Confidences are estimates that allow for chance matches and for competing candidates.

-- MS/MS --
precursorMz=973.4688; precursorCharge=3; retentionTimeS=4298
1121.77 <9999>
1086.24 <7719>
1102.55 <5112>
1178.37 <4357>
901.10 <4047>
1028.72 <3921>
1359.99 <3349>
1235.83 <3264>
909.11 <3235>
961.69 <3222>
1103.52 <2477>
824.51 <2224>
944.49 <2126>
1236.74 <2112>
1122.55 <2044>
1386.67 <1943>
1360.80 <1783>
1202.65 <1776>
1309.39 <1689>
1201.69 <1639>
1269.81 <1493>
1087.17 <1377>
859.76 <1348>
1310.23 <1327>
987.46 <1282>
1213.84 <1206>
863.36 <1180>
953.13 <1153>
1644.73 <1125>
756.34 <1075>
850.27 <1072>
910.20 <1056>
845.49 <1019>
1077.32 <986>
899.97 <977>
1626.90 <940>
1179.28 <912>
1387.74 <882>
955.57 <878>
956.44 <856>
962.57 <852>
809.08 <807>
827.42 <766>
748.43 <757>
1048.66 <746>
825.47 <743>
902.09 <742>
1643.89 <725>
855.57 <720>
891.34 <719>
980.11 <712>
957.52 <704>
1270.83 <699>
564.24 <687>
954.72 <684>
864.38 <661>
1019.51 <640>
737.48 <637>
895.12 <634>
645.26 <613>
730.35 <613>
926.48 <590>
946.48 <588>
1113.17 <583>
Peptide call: VTTFDLADVPKTEDGQVDYSQDLFSK (confident, 99%)
Monoisotopic mass: 2917.3869 Da
Intensity explained: 62%
Bond coverage: 14 of 25
Neutral mass: 2917.385 Da
Peak labels: 1121.77: y_20 2+; 1086.24: y_19 2+; 1102.55: y_9; 1178.37: y_21 2+; 1028.72: y_18 2+; 1359.99: y_24 2+; 1235.83: y_22 2+; 909.11: b_17 2+; 1103.52: y_9 isotope; 824.51: y_7; 944.49: b_9-H2O; 1386.67: y_12; 1309.39: y_23 2+; 1201.69: y_10; 1269.81: b_23 2+; 859.76: b_16 2+; 987.46: y_8; 863.36: b_8; 845.49: b_8-H2O; 899.97: b_17-H2O 2+; 1387.74: y_12 isotope; 748.43: b_7; 825.47: y_7 isotope; 564.24: b_5; 864.38: b_8 isotope; 1019.51: y_18-H2O 2+; 737.48: y_6; 730.35: b_7-H2O

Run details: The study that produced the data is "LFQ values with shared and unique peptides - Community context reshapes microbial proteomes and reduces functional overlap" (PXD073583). Cell pellets sonicated, proteins separated by SDS-PAGE with in-gel digestion, or S-Trap plus basic pH reversed-phase fractionation for pairwise pellets; supernatants enriched with StrataClean beads then gel. C18 nanoLC, CID data-dependent MS/MS on LTQ Orbitrap, Velos Pro or Elite. Experimental condition: medium: YCFA medium. Proteins were subjected to digestion with trypsin. Fragmentation mode: CID. Fragments were measured at unit resolution, so match them within 0.5 m/z.